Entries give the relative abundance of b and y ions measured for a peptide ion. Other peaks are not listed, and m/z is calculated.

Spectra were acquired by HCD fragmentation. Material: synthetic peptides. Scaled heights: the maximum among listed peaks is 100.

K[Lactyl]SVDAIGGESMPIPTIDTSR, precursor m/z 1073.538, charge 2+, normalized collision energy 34
[175.12, 44%] y1
[288.16, 25%] b2
[363.20, 43%] y3
[387.22, 15%] b3
[478.23, 14%] y4
[502.25, 18%] b4
[573.29, 20%] b5
[591.31, 8%] y5
[789.41, 78%] y7
[999.55, 77%] y9
[1130.59, 19%] y10
[1217.62, 27%] y11
[1403.68, 18%] y13
[1460.70, 100%] y14
[1573.79, 29%] y15
[1644.83, 12%] y16

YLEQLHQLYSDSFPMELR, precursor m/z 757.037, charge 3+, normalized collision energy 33
[175.12, 13%] y1
[277.15, 22%] b2
[288.20, 18%] y2
[323.17, 20%] y5^2
[396.71, 4%] y6^2
[406.20, 2%] b3
[417.25, 7%] y3
[456.73, 4%] b7^2
[534.26, 2%] b4
[548.29, 11%] y4
[645.34, 100%] y5
[647.34, 8%] b5
[784.40, 6%] b6
[792.41, 14%] y6
[811.89, 4%] y13^2
[812.89, 2%] b13^2
[879.44, 26%] y7
[912.46, 18%] b7
[994.47, 10%] y8
[996.98, 5%] y16^2
[1025.54, 16%] b8
[1053.52, 4%] y17^2
[1081.50, 25%] y9
[1188.60, 8%] b9
[1244.56, 16%] y10
[1275.64, 2%] b10
[1357.65, 10%] y11
[1390.66, 3%] b11
[1477.70, 3%] b12
[1485.70, 7%] y12
[1622.76, 2%] y13
[1624.76, 2%] b13

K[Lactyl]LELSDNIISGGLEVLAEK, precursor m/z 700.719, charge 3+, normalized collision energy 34
[147.11, 10%] y1
[276.16, 6%] y2
[314.21, 19%] b2
[347.19, 21%] y3
[401.24, 2%] y7^2
[436.72, 2%] b7^2
[443.25, 28%] b3
[460.28, 25%] y4
[493.26, 2%] b8^2
[556.33, 16%] b4
[559.34, 15%] y5
[643.37, 6%] b5
[688.39, 19%] y6
[758.39, 16%] b6
[801.47, 6%] y7
[858.49, 14%] y8
[872.44, 56%] b7
[915.51, 39%] y9
[985.52, 35%] b8
[1002.55, 100%] y10
[1098.60, 2%] b9
[1115.63, 30%] y11

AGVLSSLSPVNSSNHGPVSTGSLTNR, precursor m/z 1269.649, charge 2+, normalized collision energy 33
[175.12, 25%] y1
[228.13, 44%] b3
[341.22, 12%] b4
[390.21, 15%] y3
[428.25, 21%] b5
[647.35, 32%] y6
[748.39, 26%] y7
[835.43, 48%] y8
[912.45, 33%] y18^2
[955.97, 33%] y19^2
[1012.51, 19%] y20^2
[1031.55, 59%] y10
[1088.57, 100%] y11
[1225.63, 44%] y12
[1339.67, 15%] y13
[1426.70, 21%] y14
[1513.74, 19%] y15
[1627.78, 21%] y16
[1823.90, 30%] y18
[1910.93, 26%] y19

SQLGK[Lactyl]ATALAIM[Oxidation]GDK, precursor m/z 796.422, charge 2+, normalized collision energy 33
[147.11, 70%] y1
[216.10, 10%] b2
[329.18, 9%] b3
[386.20, 50%] b4
[579.28, 100%] y5
[586.32, 32%] b5
[650.32, 42%] y6
[763.40, 18%] y7
[834.44, 30%] y8
[935.49, 49%] y9
[1006.52, 8%] y10
[1330.70, 57%] b13

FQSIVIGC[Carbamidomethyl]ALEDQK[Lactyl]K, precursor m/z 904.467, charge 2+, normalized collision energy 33
[147.11, 21%] y1
[276.13, 100%] b2
[347.23, 33%] y2
[363.17, 47%] b3
[475.29, 24%] y3
[476.25, 12%] b4
[575.32, 6%] b5
[590.31, 40%] y4
[719.36, 29%] y5
[832.44, 23%] y6
[903.48, 26%] y7
[1120.53, 16%] y9

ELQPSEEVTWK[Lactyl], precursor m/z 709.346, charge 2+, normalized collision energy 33
[219.13, 100%] y1
[243.13, 9%] b2
[371.19, 9%] b3
[405.21, 51%] y2
[506.26, 14%] y3
[605.33, 3%] y4
[813.36, 6%] b7
[912.43, 3%] b8
[1047.50, 5%] y8

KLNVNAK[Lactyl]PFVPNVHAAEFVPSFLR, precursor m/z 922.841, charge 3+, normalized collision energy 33
[175.12, 41%] y1
[218.14, 5%] y3^2
[619.36, 50%] y5
[637.34, 15%] y11^2
[686.87, 7%] y12^2
[718.42, 7%] y6
[792.42, 100%] y14^2
[841.95, 15%] y15^2
[865.49, 17%] y7
[964.01, 65%] y17^2
[994.54, 19%] y8
[1064.07, 8%] y18^2
[1065.57, 52%] y9
[1136.61, 62%] y10
[1273.67, 56%] y11
[1486.78, 7%] y13
[1583.83, 98%] y14
[1927.02, 23%] y17

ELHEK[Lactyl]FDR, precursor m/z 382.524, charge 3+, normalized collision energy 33
[175.12, 100%] y1
[219.11, 2%] y3^2
[290.15, 97%] y2
[319.17, 1%] y4^2
[380.19, 6%] b3
[437.21, 92%] y3
[452.22, 22%] y6^2
[508.76, 1%] y7^2
[637.33, 13%] y4
[766.37, 22%] y5
[903.43, 1%] y6

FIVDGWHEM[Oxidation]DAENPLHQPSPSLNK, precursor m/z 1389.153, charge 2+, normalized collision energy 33
[261.16, 30%] y2
[261.16, 30%] b2
[558.32, 87%] y5
[742.41, 100%] y7
[855.41, 21%] b7
[984.46, 24%] b8
[1007.53, 26%] y9
[1217.66, 26%] y11

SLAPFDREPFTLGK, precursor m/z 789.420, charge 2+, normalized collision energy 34
[147.11, 29%] y1
[201.12, 100%] b2
[204.13, 76%] y2
[272.16, 17%] b3
[317.22, 35%] y3
[418.27, 19%] y4
[631.31, 4%] b6
[631.31, 4%] b11^2
[653.84, 70%] y11^2
[662.39, 15%] y6
[689.36, 34%] y12^2
[787.41, 5%] b7
[916.45, 19%] b8
[947.53, 16%] y8
[1013.51, 4%] b9
[1062.56, 8%] y9
[1160.57, 27%] b10
[1209.63, 12%] y10
[1261.62, 24%] b11
[1306.68, 84%] y11
[1374.71, 22%] b12
[1377.72, 18%] y12
[1431.73, 14%] b13

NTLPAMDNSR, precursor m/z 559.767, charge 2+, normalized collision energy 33
[175.12, 11%] y1
[216.10, 20%] b2
[262.15, 2%] y2
[329.18, 7%] b3
[376.19, 11%] y3
[395.68, 14%] y7^2
[452.22, 2%] y8^2
[491.22, 3%] y4
[622.26, 8%] y5
[693.30, 11%] y6
[790.35, 100%] y7
[903.44, 8%] y8